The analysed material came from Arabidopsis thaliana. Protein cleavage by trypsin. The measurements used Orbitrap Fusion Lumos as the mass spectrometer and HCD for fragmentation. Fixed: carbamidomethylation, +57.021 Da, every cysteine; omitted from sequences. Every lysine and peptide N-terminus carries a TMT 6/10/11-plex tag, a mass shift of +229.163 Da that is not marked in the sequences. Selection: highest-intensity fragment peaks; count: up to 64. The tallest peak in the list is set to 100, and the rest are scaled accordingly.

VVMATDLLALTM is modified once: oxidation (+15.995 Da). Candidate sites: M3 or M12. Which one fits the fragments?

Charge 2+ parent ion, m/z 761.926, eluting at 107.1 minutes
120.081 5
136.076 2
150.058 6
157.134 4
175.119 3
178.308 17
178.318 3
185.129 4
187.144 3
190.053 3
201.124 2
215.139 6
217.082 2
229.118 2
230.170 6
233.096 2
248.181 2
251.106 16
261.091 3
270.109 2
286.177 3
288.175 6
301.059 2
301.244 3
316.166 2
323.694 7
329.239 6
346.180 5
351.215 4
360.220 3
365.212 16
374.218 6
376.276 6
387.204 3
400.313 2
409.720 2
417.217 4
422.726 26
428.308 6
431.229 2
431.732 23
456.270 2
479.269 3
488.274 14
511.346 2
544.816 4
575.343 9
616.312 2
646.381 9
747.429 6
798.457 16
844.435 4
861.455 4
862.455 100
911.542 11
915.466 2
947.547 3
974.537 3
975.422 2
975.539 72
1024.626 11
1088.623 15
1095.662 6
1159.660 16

So it is M3: VVM[Oxidation]ATDLLALTM. When tested against y2 at 251.106, b6 at 862.455 and b7 at 975.539, the placement at M3 holds and the placement at M12 does not.

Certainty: very high, 99%
Annotated peaks: 150.058 -> y1, 157.134 -> LA-CO internal, 185.129 -> LA internal, 187.144 -> LT-CO internal, 201.124 -> DL-CO internal, 215.139 -> LT internal, 217.082 -> TD internal, 229.118 -> DL internal, 230.170 -> cleaved tag, 233.096 -> y2-H2O, 251.106 -> y2, 286.177 -> ALT internal, 301.244 -> a1, 329.239 -> b1, 346.180 -> y3-H2O, 400.313 -> a2, 417.217 -> y4-H2O, 428.308 -> b2, 511.346 -> b3-CH4SO, 575.343 -> b3, 646.381 -> b4, 747.429 -> b5, 798.457 -> b6-CH4SO, 862.455 -> b6, 911.542 -> b7-CH4SO, 947.547 -> a7, 975.539 -> b7, 1024.626 -> b8-CH4SO, 1088.623 -> b8, 1095.662 -> b9-CH4SO, 1159.660 -> b9